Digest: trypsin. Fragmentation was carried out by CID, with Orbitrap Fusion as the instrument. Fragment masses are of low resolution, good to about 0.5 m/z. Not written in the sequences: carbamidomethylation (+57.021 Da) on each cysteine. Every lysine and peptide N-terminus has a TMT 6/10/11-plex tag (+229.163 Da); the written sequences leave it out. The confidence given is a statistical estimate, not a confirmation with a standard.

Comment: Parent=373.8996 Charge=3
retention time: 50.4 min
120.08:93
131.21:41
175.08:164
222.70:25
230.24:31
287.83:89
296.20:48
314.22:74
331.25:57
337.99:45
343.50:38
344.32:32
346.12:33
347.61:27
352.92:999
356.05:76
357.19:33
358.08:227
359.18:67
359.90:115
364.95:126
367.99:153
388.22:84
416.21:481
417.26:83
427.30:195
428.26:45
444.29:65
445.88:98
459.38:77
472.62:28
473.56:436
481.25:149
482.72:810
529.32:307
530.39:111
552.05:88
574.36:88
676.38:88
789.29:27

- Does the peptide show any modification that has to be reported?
  No.

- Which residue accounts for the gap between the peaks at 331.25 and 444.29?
  The residue matching the gap of 113.04 is leucine or isoleucine (L/I), residue mass 113.08.

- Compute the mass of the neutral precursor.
  A neutral mass of 1118.677 Da follows from (m/z − 1.00728) × 3.

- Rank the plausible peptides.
  #1 GELFLRR (secure, 99%)

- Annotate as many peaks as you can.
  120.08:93 [Imm-F]
131.21:41 [n/a]
175.08:164 [y1]
222.70:25 [y3^2]
230.24:31 [n/a]
287.83:89 [n/a]
296.20:48 [y4^2]
314.22:74 [y2-NH3]
331.25:57 [y2]
337.99:45 [n/a]
343.50:38 [n/a]
344.32:32 [n/a]
346.12:33 [n/a]
347.61:27 [n/a]
352.92:999 [y5^2]
356.05:76 [n/a]
357.19:33 [n/a]
358.08:227 [n/a]
359.18:67 [n/a]
359.90:115 [n/a]
364.95:126 [n/a]
367.99:153 [precursor-H2O^3]
388.22:84 [a2]
416.21:481 [b2]
417.26:83 [n/a]
427.30:195 [y3-NH3]
428.26:45 [y3-NH3 M+1]
444.29:65 [y3]
445.88:98 [n/a]
459.38:77 [n/a]
472.62:28 [n/a]
473.56:436 [b6^2]
481.25:149 [n/a]
482.72:810 [n/a]
529.32:307 [b3]
530.39:111 [b3 M+1]
552.05:88 [n/a]
574.36:88 [y4-NH3]
676.38:88 [b4]
789.29:27 [b5]

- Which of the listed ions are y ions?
  y1, y2, y3, y4 and y5.

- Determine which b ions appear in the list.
  b2, b3, b4, b5 and b6.